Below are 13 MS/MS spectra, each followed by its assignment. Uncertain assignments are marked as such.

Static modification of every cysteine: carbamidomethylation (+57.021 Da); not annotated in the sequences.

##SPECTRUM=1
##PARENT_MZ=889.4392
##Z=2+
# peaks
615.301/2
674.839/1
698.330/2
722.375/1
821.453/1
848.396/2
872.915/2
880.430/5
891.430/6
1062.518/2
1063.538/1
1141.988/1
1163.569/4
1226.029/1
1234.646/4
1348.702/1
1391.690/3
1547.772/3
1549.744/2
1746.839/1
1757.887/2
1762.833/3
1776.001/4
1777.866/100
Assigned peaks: y11(2+) (674.839), y5 (722.375), y6 (821.453), precursor-H2O(2+) (880.430), y10 (1234.646), y11 (1348.702)
Sequences that fit:
1) QVAMNPTNTVFDAK(+86.04)R [0.40]

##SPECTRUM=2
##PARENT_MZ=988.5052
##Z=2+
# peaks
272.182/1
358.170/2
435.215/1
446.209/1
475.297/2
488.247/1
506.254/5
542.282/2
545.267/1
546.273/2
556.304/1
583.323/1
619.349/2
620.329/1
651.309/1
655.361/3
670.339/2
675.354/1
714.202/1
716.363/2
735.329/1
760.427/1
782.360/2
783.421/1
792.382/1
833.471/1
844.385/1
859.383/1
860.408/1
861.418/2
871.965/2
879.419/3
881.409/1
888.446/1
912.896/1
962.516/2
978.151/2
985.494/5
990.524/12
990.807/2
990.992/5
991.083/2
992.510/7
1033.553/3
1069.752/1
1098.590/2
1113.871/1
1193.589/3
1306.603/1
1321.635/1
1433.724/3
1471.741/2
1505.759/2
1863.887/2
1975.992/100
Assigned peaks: y4 (435.215), y5-H2O (488.247), y5 (506.254), b5 (542.282), y6 (619.349), b6 (655.361), b11-H2O(2+) (670.339), b7 (783.421), y7 (833.471), y8 (962.516), y9 (1033.553), y10 (1193.589), y11 (1321.635), y13 (1505.759), precursor (1975.992)
Sequences that fit:
1) LVEEAIQCAEK(+86.04)IASNSK [0.40]

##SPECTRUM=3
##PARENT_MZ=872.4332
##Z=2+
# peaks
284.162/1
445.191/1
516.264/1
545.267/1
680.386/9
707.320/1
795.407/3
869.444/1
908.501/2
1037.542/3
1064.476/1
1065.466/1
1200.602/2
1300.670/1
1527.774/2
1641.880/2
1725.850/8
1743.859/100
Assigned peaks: b4 (445.191), y5 (680.386), b6 (707.320), y6 (795.407), y7 (908.501), y8 (1037.542), b9 (1064.476), y9 (1200.602), y12 (1527.774), precursor (1743.859)
Sequences that fit:
1) ESLDVYELDPK(+86.04)HGR [0.75]

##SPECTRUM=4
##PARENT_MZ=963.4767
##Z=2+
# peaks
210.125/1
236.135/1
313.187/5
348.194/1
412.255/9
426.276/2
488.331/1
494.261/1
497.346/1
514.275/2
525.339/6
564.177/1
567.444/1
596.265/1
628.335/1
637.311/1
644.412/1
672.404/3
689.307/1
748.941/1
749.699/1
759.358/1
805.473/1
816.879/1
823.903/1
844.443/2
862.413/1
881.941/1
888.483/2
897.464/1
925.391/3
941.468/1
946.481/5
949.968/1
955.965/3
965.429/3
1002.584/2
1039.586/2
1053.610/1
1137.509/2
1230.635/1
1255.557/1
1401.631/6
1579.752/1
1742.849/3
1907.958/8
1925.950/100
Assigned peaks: b3 (313.187), b4 (412.255), y4 (494.261), a5 (497.346), b5 (525.339), a6 (644.412), b6 (672.404), y14-H2O(2+) (862.413), y8 (925.391), b10 (1230.635), b13 (1579.752), precursor (1925.950)
Sequences that fit:
1) LAQVIFDK(+86.04)NDSDFEAK [0.85]
Protein match: Ubiquitin-associated protein 2 (Ubap2, Q91VX2) | Protein positions: 41-56 | Stretches of unproven order: L1-Q3, D7-K8, N9-D10, S11-D12, E14-K16

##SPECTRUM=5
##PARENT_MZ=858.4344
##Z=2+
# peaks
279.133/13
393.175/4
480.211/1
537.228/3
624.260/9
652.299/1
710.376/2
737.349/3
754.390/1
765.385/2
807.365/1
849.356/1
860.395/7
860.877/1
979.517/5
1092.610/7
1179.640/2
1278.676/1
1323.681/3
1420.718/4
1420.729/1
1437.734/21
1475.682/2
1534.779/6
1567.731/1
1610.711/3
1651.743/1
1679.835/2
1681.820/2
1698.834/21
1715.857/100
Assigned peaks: y2 (279.133), y3 (393.175), y4 (480.211), y5 (537.228), y6 (624.260), b6 (652.299), y7 (737.349), b7 (765.385), b8 (979.517), b9 (1092.610), b10 (1179.640), b12 (1323.681), b13-NH3 (1420.718), b13 (1437.734), b14 (1534.779), precursor (1715.857)
Sequences that fit:
1) IAESNHIK(+86.04)LSGSNPY [0.90]
Protein match: Alpha-actinin-4 (Actn4, P57780) | Protein positions: 598-612 | Stretches of unproven order: I1-H6

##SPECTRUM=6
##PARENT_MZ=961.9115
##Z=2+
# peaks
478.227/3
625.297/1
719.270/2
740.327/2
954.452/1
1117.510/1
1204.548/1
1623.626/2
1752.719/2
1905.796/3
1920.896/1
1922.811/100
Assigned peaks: y4 (478.227), y5 (625.297), b7 (719.270), y6 (740.327), y7 (954.452), y8 (1117.510), y9 (1204.548), y14 (1752.719), precursor (1922.811)
Sequences that fit:
1) GLEDGSCSYK(+86.04)DFSESR [0.40]

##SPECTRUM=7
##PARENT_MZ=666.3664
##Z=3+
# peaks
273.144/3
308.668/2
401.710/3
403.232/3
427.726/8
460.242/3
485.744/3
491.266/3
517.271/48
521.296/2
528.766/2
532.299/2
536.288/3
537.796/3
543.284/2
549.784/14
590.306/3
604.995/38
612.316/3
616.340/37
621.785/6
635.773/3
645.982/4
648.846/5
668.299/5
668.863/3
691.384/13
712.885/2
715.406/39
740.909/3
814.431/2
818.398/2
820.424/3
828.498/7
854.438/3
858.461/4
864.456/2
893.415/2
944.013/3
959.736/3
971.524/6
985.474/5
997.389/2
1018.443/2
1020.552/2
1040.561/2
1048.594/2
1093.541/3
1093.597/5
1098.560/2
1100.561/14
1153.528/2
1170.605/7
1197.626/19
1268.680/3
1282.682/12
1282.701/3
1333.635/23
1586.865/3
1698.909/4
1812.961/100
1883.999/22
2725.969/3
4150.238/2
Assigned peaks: y6(2+) (308.668), y3 (403.232), y4 (460.242), y5 (517.271), y15(3+) (604.995), y6 (616.340), b11(2+) (691.384), y7 (715.406), b12(2+) (740.909), y8 (828.498), internal PELYHK(+86.04) (854.438), y14(2+) (858.461), b8-H2O (1020.552), b10 (1282.682), y13 (1586.865), y14-NH3 (1698.909), y15 (1812.961), y16 (1883.999)
Sequences that fit:
1) IAPELYHK(+86.04)MLVVGGIDR [0.85]
Protein match: Lysine--tRNA ligase (Kars1, Q99MN1) | Protein positions: 296-312 | Stretches of unproven order: L5-M9, I15-R17

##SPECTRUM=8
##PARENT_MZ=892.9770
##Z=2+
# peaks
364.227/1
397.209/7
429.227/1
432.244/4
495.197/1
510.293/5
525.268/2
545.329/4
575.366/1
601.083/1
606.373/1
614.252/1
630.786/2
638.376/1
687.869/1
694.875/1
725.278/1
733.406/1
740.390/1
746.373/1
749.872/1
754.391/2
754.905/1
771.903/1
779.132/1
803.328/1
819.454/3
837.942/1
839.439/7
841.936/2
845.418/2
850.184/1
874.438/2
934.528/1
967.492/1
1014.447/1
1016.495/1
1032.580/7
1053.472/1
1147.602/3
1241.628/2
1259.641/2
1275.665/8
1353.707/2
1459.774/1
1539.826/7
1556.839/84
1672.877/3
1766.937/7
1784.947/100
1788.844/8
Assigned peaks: b4 (397.209), y4 (432.244), b5 (510.293), internal PALQD (525.268), y5 (545.329), y11(2+) (694.875), b8 (967.492), y8 (1032.580), y9 (1147.602), y10 (1275.665), b11 (1353.707), y12 (1459.774), y13-NH3 (1539.826), y13 (1556.839), precursor (1784.947)
Sequences that fit:
1) LDPALQDK(+86.04)CLIDLGK [0.90]
Protein match: Golgi apparatus protein 1 (Glg1, Q61543) | Protein positions: 627-641 | Stretches of unproven order: L1-D2, C9-L10, D12-K15

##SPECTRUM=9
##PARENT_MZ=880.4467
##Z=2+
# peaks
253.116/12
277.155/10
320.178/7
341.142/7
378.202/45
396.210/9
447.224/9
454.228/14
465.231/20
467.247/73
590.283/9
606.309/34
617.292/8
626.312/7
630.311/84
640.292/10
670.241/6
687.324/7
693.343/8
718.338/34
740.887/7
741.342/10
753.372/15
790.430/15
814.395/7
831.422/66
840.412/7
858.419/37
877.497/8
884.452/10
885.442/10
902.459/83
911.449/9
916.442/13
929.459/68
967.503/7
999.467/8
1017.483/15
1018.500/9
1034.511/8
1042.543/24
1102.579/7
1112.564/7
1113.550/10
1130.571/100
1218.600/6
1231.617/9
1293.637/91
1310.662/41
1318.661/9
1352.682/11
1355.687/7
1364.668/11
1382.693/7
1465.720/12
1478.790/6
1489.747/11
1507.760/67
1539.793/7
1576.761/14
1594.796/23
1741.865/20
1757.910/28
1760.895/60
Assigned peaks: y2 (253.116), b2 (277.155), internal PDQ (341.142), b3 (378.202), internal PDQL (454.228), y7(2+) (465.231), y3 (467.247), b5 (590.283), internal DLYK(+86.04) (606.309), y4 (630.311), internal PDQLAD (640.292), b6 (718.338), b7-NH3 (814.395), b7 (831.422), y6-H2O (840.412), y6 (858.419), b8-H2O (884.452), b8-NH3 (885.442), b8 (902.459), y7-H2O (911.449), y7 (929.459), b9-H2O (999.467), b9 (1017.483), y8 (1042.543), a10 (1102.579), b10-H2O (1112.564), b10-NH3 (1113.550), b10 (1130.571), b11 (1293.637), y11-H2O (1364.668), y11 (1382.693), y12-H2O (1465.720), b12-H2O (1489.747), b12 (1507.760), b13-H2O (1576.761), b13 (1594.796)
Sequences that fit:
1) YITPDQLADLYK(+86.04)SF [0.90]
Protein match: Alpha-enolase (Eno1, P17182) | Protein positions: 270-283 | Stretches of unproven order: Y1-I2, P4-D5

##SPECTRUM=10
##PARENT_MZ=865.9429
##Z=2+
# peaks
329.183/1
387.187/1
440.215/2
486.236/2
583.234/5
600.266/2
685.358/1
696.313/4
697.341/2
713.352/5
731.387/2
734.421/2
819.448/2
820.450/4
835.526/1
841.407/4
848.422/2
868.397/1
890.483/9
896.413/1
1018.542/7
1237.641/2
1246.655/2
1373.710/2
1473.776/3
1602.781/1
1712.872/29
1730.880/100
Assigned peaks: a3 (329.183), y3-H2O (387.187), b5-NH3 (583.234), b5 (600.266), b6-NH3 (696.313), b6 (713.352), y6 (819.448), b7 (841.407), y7 (890.483), y8 (1018.542), y10 (1246.655), y12 (1473.776), precursor (1730.880)
Sequences that fit:
1) QEVQDLQASLK(+86.04)EEK [0.35]

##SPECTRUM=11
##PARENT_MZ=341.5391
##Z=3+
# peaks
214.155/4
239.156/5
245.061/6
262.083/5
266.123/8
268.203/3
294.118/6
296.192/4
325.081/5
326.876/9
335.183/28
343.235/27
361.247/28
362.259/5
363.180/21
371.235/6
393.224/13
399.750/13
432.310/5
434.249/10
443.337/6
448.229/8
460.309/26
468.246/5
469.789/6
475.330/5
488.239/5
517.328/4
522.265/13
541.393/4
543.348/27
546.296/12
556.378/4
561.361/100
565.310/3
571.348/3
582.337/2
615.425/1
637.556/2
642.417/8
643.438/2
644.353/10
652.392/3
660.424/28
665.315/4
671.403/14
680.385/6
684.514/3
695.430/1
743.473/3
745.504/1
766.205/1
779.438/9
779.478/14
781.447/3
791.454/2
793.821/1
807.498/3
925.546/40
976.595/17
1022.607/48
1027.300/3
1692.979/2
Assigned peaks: internal GAH (266.123), a4 (335.183), y2-H2O (343.235), y2 (361.247), b4 (363.180), y3 (460.309), y4-H2O (543.348), y4 (561.361), y5-H2O (642.417), b7-H2O (644.353), y5 (660.424), y6-H2O (779.478), y8 (925.546), precursor (1022.607)
Sequences that fit:
1) PGAHVTVK(+86.04)K [0.85]
Protein match: Heterogeneous nuclear ribonucleoproteins A2/B1 (Hnrnpa2b1, O88569) | Protein positions: 105-113 | Stretches of unproven order: G2-H4, K8-K9

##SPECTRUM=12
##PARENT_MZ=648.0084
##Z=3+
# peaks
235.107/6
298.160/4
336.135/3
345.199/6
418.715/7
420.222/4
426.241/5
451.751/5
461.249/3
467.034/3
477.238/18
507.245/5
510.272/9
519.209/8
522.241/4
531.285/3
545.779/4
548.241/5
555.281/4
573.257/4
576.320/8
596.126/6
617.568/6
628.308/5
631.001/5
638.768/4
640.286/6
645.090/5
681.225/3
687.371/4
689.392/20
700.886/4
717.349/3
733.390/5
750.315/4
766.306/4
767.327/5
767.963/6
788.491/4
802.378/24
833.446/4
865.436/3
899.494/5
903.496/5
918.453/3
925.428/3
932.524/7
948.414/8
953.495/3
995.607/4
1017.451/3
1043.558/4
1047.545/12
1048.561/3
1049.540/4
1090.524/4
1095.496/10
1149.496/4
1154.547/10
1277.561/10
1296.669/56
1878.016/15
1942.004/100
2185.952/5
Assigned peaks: y7(2+) (345.199), y4 (420.222), y5 (477.238), b4 (548.241), y6 (576.320), y7 (689.392), b12(2+) (733.390), b9 (1154.547), precursor (1942.004)
Sequences that fit:
1) M(+15.99)DK(+86.04)AQIHDLVLVGGSTR [0.35]

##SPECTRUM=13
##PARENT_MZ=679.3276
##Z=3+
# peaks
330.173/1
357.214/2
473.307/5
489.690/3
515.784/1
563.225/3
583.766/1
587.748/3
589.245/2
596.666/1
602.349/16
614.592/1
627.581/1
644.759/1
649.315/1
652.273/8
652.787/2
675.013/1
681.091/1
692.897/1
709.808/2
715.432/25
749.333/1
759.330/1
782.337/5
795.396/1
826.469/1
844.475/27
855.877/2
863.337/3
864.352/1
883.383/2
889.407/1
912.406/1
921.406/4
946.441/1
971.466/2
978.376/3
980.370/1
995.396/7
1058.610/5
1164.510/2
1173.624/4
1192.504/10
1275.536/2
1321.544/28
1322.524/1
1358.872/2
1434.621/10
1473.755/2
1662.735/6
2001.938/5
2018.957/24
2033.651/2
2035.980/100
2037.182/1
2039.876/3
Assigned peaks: y3-NH3 (357.214), y4 (473.307), b7(2+) (489.690), b4 (563.225), b8-H2O(2+) (587.748), y5 (602.349), b9-H2O(2+) (652.273), y6 (715.432), b11(2+) (782.337), y7-H2O (826.469), y7 (844.475), b6 (863.337), b7 (978.376), y8 (1058.610), a8 (1164.510), y9 (1173.624), b8 (1192.504), b9 (1321.544), b10 (1434.621), y11 (1473.755), b12 (1662.735), precursor (2035.980)
Sequences that fit:
1) FYHDWNDK(+86.04)EIEVLNK [0.90]
Protein match: Obg-like ATPase 1 (Ola1, Q9CZ30) | Protein positions: 202-216 | Stretches of unproven order: F1-D4, W5-N6, L13-K15

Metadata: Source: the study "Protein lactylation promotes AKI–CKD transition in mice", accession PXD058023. This one is from Mus musculus. The proteins were cleaved with trypsin. Acquisition instrument: timsTOF Pro. Multiply charged fragments may be listed at their singly charged m/z, since the data were charge-deconvoluted.